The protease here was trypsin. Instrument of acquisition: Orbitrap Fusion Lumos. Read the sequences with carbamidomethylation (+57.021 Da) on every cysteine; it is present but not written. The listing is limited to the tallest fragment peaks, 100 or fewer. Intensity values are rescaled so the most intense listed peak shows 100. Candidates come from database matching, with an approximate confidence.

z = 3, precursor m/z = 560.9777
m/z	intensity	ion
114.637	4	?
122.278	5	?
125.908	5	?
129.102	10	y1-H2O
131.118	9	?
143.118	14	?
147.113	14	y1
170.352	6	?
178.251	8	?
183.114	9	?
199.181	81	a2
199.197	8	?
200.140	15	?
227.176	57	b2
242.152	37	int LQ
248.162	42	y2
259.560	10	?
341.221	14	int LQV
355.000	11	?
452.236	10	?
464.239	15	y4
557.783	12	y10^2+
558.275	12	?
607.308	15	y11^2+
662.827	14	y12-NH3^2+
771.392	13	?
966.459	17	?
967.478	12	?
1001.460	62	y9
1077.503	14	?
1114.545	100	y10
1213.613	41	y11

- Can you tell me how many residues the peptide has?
  The peptide is 15 residues long.

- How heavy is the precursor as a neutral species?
  That works out to 1679.911 Da: (m/z − 1.00728) × 3.

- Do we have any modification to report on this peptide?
  No.

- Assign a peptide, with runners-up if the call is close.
  ILLQVLDDGHLTDTK
Match probability: 0.99